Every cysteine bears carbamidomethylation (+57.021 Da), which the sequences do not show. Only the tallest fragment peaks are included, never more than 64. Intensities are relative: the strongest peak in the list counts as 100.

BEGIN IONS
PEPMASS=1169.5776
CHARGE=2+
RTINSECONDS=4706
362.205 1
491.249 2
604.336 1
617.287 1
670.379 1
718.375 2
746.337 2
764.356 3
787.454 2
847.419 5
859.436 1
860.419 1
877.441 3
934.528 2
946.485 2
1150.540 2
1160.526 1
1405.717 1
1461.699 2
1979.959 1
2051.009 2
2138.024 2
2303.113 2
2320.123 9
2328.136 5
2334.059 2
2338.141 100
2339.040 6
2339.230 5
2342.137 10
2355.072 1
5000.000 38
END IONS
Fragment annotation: y3 at 362.205, y4 at 491.249, y5 at 604.336, y6 at 718.375, y7 at 847.419, y8 at 946.485, y13 at 1461.699, y18 at 1979.959, y19 at 2051.009, y20 at 2138.024, b7 at 617.287, b8 at 764.356, b9 at 877.441, b12 at 1150.540, b8-18 at 746.337, b9-18 at 859.436, b9-17 at 860.419, p at 2338.141
Proposed peptide: LSSAGSNFLGDTELVENLENTK
Assignment confidence: almost certain
Theoretical neutral mass: 2337.1336 Da
Matched intensity: 61%
Measured neutral mass: 2337.141 Da
Order taken from the database: L1-S2, G5-N7, G10-T12, E13-L14, N20-K22

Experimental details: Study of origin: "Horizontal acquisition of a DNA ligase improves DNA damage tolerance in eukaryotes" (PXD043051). Organism: Adineta vaga. Conditions of this sample: material: whole animal soluble protein extract. Protein digestion was performed with trypsin. Instrument = timsTOF Pro.